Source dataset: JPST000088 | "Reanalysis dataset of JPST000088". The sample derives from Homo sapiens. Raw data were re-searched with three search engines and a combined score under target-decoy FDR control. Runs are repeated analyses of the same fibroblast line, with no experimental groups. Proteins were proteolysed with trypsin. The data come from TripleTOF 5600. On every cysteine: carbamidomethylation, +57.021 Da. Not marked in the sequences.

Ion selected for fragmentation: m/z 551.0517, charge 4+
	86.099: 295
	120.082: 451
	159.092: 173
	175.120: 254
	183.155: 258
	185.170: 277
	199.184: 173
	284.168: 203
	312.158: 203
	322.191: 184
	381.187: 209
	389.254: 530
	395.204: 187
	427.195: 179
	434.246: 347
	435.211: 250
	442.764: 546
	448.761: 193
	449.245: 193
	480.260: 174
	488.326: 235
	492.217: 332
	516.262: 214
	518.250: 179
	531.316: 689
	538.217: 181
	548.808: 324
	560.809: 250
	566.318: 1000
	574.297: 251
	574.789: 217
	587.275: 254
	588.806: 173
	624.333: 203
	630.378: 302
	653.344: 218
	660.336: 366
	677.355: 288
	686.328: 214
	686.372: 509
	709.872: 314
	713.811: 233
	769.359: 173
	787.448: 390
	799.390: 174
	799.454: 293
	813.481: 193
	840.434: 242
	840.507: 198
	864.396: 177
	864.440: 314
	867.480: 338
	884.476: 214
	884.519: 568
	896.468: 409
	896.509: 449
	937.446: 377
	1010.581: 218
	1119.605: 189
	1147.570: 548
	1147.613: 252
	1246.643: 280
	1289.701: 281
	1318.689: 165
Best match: FCGTFRPAPLVAPGNQVTLR
Est. probability: 0.90
Mods: only the fixed ones | Elemental formula: C99H157N29O26S | Mass error: +9.1 ppm | Cleavages seen: 9 of 19 | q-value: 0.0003 | Protein: Procollagen C-endopeptidase enhancer 1 (PCOLCE, Q15113) | Taxon: Homo sapiens | Precursor neutral mass: 2200.178 Da
Peak labels: 175.12 [y(1)] | 389.25 [y(3)] | 488.33 [y(4)] | 787.45 [y(7)] | 884.52 [y(8)] | 769.36 [b(6)] | 937.45 [b(8)] | 1147.57 [b(10)] | 574.30 [b(10)²⁺] | 1246.64 [b(11)] | 867.48 [y(8)-NH3] | 434.25 [y(8)-NH3²⁺] | 86.10 [imm(L/I)] | 120.08 [imm(F)]